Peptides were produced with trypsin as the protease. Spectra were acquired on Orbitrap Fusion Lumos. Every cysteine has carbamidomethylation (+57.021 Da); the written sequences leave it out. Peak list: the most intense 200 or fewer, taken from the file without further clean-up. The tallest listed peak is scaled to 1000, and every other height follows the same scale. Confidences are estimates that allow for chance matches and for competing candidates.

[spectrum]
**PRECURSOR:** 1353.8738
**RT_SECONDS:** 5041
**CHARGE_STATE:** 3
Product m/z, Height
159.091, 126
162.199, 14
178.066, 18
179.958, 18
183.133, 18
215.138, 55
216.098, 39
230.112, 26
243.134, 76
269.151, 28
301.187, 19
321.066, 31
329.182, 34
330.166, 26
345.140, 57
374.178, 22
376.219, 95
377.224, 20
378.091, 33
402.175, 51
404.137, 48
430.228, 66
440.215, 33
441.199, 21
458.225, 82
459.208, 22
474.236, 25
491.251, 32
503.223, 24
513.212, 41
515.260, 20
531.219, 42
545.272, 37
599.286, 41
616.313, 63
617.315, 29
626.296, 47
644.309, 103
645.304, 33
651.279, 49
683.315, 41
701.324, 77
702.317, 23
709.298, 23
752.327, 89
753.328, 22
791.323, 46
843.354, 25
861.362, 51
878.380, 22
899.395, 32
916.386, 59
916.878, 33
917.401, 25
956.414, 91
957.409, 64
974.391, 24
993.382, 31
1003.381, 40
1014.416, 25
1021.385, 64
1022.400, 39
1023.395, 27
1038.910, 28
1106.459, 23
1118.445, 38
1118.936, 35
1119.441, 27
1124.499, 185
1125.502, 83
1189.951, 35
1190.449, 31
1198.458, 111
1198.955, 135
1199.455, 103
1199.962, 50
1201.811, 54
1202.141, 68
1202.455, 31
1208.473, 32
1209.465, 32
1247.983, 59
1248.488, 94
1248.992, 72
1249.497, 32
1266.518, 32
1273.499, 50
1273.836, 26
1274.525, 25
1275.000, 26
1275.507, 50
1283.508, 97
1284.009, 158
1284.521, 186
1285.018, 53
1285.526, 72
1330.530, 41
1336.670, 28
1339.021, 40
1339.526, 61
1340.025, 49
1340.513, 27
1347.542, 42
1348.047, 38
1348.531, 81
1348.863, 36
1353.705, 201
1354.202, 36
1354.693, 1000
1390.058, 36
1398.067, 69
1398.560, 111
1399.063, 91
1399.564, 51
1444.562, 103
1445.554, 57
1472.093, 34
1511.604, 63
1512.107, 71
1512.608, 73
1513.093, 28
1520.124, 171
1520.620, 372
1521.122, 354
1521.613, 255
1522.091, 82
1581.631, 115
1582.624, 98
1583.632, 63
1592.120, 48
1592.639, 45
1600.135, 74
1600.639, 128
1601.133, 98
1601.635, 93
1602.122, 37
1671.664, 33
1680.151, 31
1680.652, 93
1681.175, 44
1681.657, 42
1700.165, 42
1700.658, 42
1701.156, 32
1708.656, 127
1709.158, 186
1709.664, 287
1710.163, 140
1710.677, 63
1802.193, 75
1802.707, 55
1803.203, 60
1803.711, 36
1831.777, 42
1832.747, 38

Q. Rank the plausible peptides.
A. LQ(deam)SGAWGCCPFTQAVCCEDHIHCCPAGFTCDTQK, 98%

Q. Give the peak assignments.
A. 376.219 = y(3), 491.251 = y(4), 651.279 = y(5), 752.327 = y(6), 899.395 = y(7), 956.414 = y(8), 1124.499 = y(10), 1444.562 = y(12), 1581.631 = y(13), 791.323 = y(13)^2, 1831.777 = y(15), 916.386 = y(15)^2, 1198.458 = y(19)^2, 1247.983 = y(20)^2, 1283.508 = y(21)^2, 1347.542 = y(22)^2, 1398.067 = y(23)^2, 1520.124 = y(25)^2, 1600.135 = y(26)^2, 1680.151 = y(27)^2, 1708.656 = y(28)^2, 243.134 = b(2), 330.166 = b(3), 458.225 = b(5), 644.309 = b(6), 701.324 = b(7), 861.362 = b(8), 1021.385 = b(9), 1118.445 = b(10), 1266.518 = y(11)-18, 1189.951 = y(19)-17^2, 1274.525 = y(21)-18^2, 1275.000 = y(21)-17^2, 1339.021 = y(22)-17^2, 1511.604 = y(25)-17^2, 1671.664 = y(27)-17^2, 1700.165 = y(28)-17^2, 440.215 = b(5)-18, 441.199 = b(5)-17, 626.296 = b(6)-18, 683.315 = b(7)-18, 843.354 = b(8)-18, 1003.381 = b(9)-18, 1348.531 = b(12)-18, 215.138 = a(2), 430.228 = a(5), 616.313 = a(6), 216.098 = int. SGA, 230.112 = int. TQ, 321.066 = int. CC, 345.140 = int. DTQ, 378.091 = int. GCC, 402.175 = int. SGAW, 404.137 = int. WGC, 474.236 = int. PFTQ, 545.272 = int. PFTQA, 159.091 = imm W, 377.224 = y(3) M+1, 617.315 = a(6) M+1, 753.328 = y(6) M+1, 1119.441 = b(10) M+1, 1125.502 = y(10) M+1, 1190.449 = y(19)-17^2 M+1, 1198.955 = y(19)^2 M+1, 1199.455 = y(19)^2 M+2, 1199.962 = y(19)^2 M+3, 1248.488 = y(20)^2 M+1, 1248.992 = y(20)^2 M+2, 1249.497 = y(20)^2 M+3, 1275.507 = y(21)-17^2 M+1, 1284.009 = y(21)^2 M+1, 1284.521 = y(21)^2 M+2, 1285.018 = y(21)^2 M+3, 1339.526 = y(22)-17^2 M+1, 1340.025 = y(22)-17^2 M+2, 1348.047 = y(22)^2 M+1, 1398.560 = y(23)^2 M+1, 1399.063 = y(23)^2 M+2, 1399.564 = y(23)^2 M+3, 1445.554 = y(12) M+1, 1512.107 = y(25)-17^2 M+1, 1512.608 = y(25)-17^2 M+2, 1520.620 = y(25)^2 M+1, 1521.122 = y(25)^2 M+2, 1521.613 = y(25)^2 M+3, 1582.624 = y(13) M+1, 1583.632 = y(13) M+2, 1600.639 = y(26)^2 M+1, 1601.133 = y(26)^2 M+2, 1601.635 = y(26)^2 M+3, 1680.652 = y(27)^2 M+1, 1700.658 = y(28)-17^2 M+1, 1701.156 = y(28)-17^2 M+2, 1709.158 = y(28)^2 M+1, 1709.664 = y(28)^2 M+2, 1710.163 = y(28)^2 M+3